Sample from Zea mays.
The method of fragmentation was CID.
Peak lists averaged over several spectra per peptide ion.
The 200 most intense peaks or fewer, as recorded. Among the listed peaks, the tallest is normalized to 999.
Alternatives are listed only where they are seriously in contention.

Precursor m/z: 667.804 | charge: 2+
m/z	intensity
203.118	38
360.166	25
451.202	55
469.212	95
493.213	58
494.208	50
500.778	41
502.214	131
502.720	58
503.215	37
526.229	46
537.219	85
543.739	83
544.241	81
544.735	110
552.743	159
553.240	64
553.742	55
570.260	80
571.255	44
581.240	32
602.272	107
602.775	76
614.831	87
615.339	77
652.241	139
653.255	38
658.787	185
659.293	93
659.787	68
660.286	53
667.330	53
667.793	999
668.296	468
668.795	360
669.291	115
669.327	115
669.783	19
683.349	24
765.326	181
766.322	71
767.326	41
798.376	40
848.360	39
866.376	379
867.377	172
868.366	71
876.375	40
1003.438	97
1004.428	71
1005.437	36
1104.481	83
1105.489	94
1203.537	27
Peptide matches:
#1 MVTHTLDC(cam)MAR | 99%
Modifications: carbamidomethylation on C8; Calculated monoisotopic mass: 1333.5941 Da; Bond coverage: 7 of 10; Residues whose order the peaks leave open: C8-R11
Fragment assignments:
203.118  a2
360.166  y3-NH3
451.202  b4-H2O
469.212  b4
493.213  y8-H2O++
502.214  y8++
502.720  y8++ iso1
503.215  y8++ iso2
537.219  y4
543.739  y9-H2O++
544.241  y9-H2O++ iso1
552.743  y9++
553.240  y9++ iso1
553.742  y9++ iso2
570.260  b5
571.255  b5 iso1
602.272  y10++
602.775  y10++ iso1
652.241  y5
653.255  y5 iso1
658.787  p-H2O++
659.293  p-H2O++ iso1
659.787  p-H2O++ iso2
660.286  p-H2O++ iso3
667.793  p++
668.296  p++ iso1
668.795  p++ iso2
669.291  p++ iso3
683.349  b6
765.326  y6
766.322  y6 iso1
767.326  y6 iso2
798.376  b7
848.360  y7-H2O
866.376  y7
867.377  y7 iso1
868.366  y7 iso2
1003.438  y8
1004.428  y8 iso1
1005.437  y8 iso2
1104.481  y9
1105.489  y9 iso1
1203.537  y10